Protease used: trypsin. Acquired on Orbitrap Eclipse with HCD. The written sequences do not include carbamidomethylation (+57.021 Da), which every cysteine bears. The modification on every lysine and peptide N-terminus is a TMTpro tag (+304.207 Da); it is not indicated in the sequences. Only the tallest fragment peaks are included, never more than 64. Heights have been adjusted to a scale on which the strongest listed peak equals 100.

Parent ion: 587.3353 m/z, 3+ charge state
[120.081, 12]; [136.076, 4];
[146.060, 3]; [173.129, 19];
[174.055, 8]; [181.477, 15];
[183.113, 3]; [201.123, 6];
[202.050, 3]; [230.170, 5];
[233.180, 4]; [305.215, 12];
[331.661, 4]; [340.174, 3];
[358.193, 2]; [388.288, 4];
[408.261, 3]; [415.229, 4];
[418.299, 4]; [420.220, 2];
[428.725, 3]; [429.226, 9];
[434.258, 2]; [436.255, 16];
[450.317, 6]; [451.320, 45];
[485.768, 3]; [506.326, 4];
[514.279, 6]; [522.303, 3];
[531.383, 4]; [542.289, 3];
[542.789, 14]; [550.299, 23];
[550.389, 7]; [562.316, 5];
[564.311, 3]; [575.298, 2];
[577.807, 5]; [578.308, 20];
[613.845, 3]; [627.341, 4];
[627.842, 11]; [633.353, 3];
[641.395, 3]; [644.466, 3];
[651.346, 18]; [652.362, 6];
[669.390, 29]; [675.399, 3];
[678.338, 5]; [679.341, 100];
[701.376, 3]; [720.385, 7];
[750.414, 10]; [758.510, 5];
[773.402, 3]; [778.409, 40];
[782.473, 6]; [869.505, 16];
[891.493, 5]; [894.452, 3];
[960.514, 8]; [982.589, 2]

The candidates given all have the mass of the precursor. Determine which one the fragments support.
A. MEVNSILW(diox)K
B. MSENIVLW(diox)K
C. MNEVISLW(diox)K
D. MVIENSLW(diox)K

Option C: MNEVISLW(diox)K. Ion types: b and y; matched: 6 for A, 4 for B, 10 for C and 6 for D.

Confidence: 0.90
Annotated peaks: int IS-CO (173.129), int IS-H2O (183.113), int IS (201.123), intact tag (305.215), a1+ (408.261), b1+ (436.255), y1+ (451.320), a2+ (522.303), b2+ (550.299), a3+ (651.346), y2-NH3+ (652.362), y2+ (669.390), b3+ (679.341), a4+ (750.414), b4+ (778.409), y3+ (782.473), y4+ (869.505), b5+ (891.493), b6-H2O+ (960.514), y5+ (982.589)